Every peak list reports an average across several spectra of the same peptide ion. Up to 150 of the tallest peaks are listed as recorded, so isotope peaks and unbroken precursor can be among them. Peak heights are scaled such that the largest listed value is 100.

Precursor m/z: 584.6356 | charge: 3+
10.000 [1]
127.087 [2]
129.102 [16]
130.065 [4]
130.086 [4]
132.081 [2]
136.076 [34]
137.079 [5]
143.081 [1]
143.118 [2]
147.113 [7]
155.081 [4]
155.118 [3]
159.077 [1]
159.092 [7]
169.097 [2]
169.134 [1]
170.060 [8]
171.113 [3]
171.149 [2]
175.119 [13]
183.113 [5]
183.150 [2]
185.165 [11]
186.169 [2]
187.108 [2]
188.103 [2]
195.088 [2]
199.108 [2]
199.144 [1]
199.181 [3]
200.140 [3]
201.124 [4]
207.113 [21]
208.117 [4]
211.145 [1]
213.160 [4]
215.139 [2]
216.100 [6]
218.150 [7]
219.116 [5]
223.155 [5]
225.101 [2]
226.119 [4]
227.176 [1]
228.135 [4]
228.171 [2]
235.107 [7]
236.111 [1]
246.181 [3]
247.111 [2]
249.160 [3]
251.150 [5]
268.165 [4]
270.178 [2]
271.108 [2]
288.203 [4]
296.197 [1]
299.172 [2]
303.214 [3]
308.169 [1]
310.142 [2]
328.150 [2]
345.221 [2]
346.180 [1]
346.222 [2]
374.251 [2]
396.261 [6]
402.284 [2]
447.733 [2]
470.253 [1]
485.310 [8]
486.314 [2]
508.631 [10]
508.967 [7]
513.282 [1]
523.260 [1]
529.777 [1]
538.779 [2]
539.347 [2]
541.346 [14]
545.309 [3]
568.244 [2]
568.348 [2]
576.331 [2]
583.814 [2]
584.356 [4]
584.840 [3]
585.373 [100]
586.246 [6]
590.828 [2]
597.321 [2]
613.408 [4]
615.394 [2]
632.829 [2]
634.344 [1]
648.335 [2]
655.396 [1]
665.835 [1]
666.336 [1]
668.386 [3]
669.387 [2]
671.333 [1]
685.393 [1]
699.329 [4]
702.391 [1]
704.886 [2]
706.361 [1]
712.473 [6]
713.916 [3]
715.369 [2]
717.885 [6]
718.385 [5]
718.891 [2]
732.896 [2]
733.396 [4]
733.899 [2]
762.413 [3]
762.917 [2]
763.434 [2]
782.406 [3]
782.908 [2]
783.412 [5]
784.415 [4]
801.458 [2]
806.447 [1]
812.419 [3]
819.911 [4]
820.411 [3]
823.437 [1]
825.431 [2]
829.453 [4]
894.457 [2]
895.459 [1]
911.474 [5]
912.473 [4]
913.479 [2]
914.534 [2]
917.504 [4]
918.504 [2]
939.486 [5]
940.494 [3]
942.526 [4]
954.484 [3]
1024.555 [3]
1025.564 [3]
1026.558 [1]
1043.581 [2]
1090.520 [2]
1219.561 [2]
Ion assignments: 175.119 y(1) +R, 303.214 y(2) +K, 374.251 y(3) +A, 615.394 y(5) +LQ, 801.458 y(7) +AD, 914.534 y(8) +I, 1043.581 y(9) +E, 590.828 y(10)++ +H, 648.335 y(11)++ +D, 704.886 y(12)++ +I, 470.253 y(12)+++, 819.911 y(14)++ +DD, 513.282 y(9)-H2O++, 201.124 a(2), 820.411 y(14)++ 13C
Peptide: IDDIDHEIADLQAKR, probability 0.90
Elemental formula: C74H122N22O27
Calculated mass: 1750.8850 Da
Matched intensity: 7%

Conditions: Sampled organism(s): Escherichia coli. Fragmented by HCD.